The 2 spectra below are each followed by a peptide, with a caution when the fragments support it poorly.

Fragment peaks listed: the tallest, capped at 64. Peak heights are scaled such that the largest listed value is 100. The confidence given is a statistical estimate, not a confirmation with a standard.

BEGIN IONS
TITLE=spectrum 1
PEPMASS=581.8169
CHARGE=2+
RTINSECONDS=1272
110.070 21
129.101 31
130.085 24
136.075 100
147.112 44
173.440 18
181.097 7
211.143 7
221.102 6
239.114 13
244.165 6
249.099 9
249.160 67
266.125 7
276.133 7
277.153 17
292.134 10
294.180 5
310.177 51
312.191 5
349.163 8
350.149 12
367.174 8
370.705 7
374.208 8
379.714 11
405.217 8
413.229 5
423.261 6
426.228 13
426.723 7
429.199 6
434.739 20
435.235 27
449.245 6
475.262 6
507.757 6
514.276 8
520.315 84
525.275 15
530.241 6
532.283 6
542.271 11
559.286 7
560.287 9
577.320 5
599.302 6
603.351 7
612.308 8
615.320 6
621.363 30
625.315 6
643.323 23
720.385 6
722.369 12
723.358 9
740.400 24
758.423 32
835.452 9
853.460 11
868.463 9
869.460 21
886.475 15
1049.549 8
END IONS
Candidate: LYQHTPLYK
Posterior probability: 50%
Other candidates: IYQHTPLYK (50%)
Peak annotations (best match):
immonium Y 136.075
y4 520.315
a2 249.160
y2 310.177
y1 147.112
y6 758.423
y1-H2O 129.101
y5 621.363
y7-NH3^2 435.235
y1-NH3 130.085
y6-H2O 740.400
b5 643.323
y7-NH3 869.460
immonium H 110.070
y7-H2O^2 434.739
b2 277.153
y8^2 525.275
y7 886.475
internal HT 239.114
b6-H2O 722.369
b4 542.271
b7 853.460
y6^2 379.714
b6-NH3 723.358
y7-H2O 868.463
b7-H2O 835.452
internal PLY 374.208
a4 514.276
internal QHT 367.174
b3 405.217
y8 1049.549
internal QHT-H2O 349.163
y5-H2O 603.351
y6-H2O^2 370.705
internal PL 211.143
internal QH 266.125
b5-H2O 625.315
internal YQHT 530.241
internal HT-H2O 221.102
y3 423.261
internal TPL-H2O 294.180
internal TPL 312.191

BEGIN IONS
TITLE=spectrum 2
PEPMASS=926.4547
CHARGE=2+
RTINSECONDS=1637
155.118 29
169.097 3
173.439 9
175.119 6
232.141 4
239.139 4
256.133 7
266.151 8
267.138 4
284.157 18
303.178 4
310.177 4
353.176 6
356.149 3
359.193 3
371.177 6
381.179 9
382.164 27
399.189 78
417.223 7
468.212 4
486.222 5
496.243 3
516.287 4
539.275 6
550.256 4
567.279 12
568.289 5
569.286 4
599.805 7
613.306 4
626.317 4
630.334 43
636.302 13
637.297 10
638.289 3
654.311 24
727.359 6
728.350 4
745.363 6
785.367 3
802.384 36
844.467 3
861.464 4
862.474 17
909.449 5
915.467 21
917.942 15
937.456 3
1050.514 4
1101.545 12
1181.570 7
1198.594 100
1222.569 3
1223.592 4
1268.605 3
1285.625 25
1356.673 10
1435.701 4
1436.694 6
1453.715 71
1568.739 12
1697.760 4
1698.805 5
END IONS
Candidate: (+26.02)-KEDPASPWLGDNVNAGR
Posterior probability: 90%
Peak annotations:
y11 1198.594
b3 399.189
y14 1453.715
y6 630.334
y8 802.384
b1 155.118
b3-NH3 382.164
y12 1285.625
b6 654.311
y9 915.467
b2 284.157
prec-NH3^2 917.942
b6-H2O 636.302
b5 567.279
y15 1568.739
y10 1101.545
y13 1356.673
b3-H2O 381.179
b2-H2O 266.151
y4 417.223
y11^2 599.805
y11-NH3 1181.570
y14^2 727.359
y14-NH3 1436.694
y1 175.119
y7 745.363
a8 909.449
y16 1697.760
b9 1050.514
a6 626.317
b13 1435.701
y3 303.178
y6-NH3 613.306
y5 516.287
b2-NH3 267.138
y2 232.141
b5-NH3 550.256
b11 1222.569
b4 496.243
y12-NH3 1268.605
y8-NH3 785.367
internal PA 169.097
b8 937.456

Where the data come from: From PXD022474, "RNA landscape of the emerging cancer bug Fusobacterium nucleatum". Organism(s): Fusobacterium nucleatum subsp. nucleatum ATCC 23726. enzyme=trypsin. Instrument = Orbitrap Fusion; fragmentation = HCD.